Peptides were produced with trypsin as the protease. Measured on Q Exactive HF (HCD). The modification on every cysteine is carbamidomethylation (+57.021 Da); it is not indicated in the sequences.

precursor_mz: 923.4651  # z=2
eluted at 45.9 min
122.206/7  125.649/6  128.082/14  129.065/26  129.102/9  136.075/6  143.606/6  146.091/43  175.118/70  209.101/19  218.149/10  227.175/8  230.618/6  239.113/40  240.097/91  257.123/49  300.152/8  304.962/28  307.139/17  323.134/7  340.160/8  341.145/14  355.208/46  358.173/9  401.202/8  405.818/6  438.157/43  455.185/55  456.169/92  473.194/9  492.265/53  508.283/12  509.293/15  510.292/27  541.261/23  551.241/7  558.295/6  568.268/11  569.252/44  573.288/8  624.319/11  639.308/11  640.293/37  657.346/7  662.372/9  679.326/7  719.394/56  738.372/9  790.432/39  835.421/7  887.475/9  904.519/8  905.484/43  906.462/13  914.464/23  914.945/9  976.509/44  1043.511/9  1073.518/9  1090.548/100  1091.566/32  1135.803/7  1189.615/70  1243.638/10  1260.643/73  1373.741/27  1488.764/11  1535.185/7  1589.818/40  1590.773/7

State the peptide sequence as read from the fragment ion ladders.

Precursor: m/z 923.4651; charge: 2+; neutral mass: 1844.916 Da.

y ladder, read from the C-terminal end, beginning with water plus a proton (19.018):
y2 218.149: +199.131 = perhaps A + K (order unknown)
y3 355.208: +137.059 = H
y4 492.265: +137.057 = H
y6 662.372: +170.107 = perhaps A + V, or G + L/I (order unknown)
y7 719.394: +57.022 = G
y8 790.432: +71.038 = A
y9 976.509: +186.077 = W
y10 1090.548: +114.039 = N
y11 1189.615: +99.067 = V
y12 1260.643: +71.028 = A
y13 1373.741: +113.098 = L/I
y14 1488.764: +115.023 = D
y15 1589.818: +101.054 = T
Whole peptide (MH+) minus the last y ion: 256.10 = tentatively Q + Q

Here is the b series, read from the N-terminus and starting from a proton (1.007):
b2 257.123: +256.116 = tentatively Q + Q
b3 358.173: +101.050 = T
b4 473.194: +115.021 = D

Sequence with mass gaps: {256.116}TDLAVNWAG{170.107}HH{199.131}. I and L are not distinguished.

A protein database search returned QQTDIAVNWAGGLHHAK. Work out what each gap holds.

256.116 = QQ (calculated 256.117)
170.107 = GL (calculated 170.106)
199.131 = AK (calculated 199.132)
Calculated mass 1844.928 Da; observed 1844.916 Da.

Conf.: 0.99
Ion assignments:
129.07,int AG
129.10,y1-H2O
209.10,int HA
218.15,y2
239.11,b2-H2O
240.10,b2-NH3
257.12,b2
300.15,int DIA
340.16,b3-H2O
341.15,b3-NH3
355.21,y3
358.17,b3
401.20,int TDIA
455.19,b4-H2O
456.17,b4-NH3
473.19,b4
492.27,y4
568.27,b5-H2O
569.25,b5-NH3
639.31,b6-H2O
640.29,b6-NH3
662.37,y6
719.39,y7
738.37,b7-H2O
790.43,y8
914.46,precursor-H2O(2+)
914.95,precursor-NH3(2+)
976.51,y9
1073.52,y10-NH3
1090.55,y10
1189.62,y11
1243.64,y12-NH3
1260.64,y12
1373.74,y13
1488.76,y14
1589.82,y15